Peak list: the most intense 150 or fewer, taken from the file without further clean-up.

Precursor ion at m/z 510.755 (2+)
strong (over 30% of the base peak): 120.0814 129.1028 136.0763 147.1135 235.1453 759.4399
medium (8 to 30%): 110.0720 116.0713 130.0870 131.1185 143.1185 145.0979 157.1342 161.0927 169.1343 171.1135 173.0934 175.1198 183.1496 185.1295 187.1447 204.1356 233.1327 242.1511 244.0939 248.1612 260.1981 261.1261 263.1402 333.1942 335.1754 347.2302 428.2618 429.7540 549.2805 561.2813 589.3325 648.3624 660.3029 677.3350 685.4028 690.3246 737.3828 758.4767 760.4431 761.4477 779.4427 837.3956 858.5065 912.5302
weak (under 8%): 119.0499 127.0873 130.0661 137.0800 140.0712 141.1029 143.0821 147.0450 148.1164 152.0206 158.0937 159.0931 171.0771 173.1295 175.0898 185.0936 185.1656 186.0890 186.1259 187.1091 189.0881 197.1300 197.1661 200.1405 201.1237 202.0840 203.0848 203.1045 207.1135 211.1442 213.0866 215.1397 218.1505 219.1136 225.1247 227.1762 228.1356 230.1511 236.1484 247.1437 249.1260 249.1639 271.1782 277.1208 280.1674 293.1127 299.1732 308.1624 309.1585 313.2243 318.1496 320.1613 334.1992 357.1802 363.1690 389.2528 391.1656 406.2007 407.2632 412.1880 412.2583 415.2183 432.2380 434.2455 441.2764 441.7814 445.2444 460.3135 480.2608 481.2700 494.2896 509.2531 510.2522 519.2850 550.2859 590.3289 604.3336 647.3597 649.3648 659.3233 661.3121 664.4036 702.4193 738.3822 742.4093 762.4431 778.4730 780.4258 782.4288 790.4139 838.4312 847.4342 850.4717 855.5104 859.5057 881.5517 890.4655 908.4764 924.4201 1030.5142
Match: ETLQDVMGK [90%]
Mods: none
Chemical formula: C42H73N11O16S
Theoretical neutral mass: 1019.4957 Da
Intensity explained: 17%
Bonds covered: 7 of 8
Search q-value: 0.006
What each peak is: y1-H2O 129.1028; y1-NH3 130.0870; y1 147.1135; y1 isotope 148.1164; y2-H2O 186.1259; y2-NH3 187.1091; a2 203.1045; y2 204.1356; b2-H2O 213.0866; y3-NH3 318.1496; y3 335.1754; y4 434.2455; y5 549.2805; y5 isotope 550.2859; y6-H2O 659.3233; y6-NH3 660.3029; y6-NH3 isotope 661.3121; y6 677.3350; y7 790.4139

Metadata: The protein sample was treated with trypsin for digestion. Precursors were fragmented using HCD.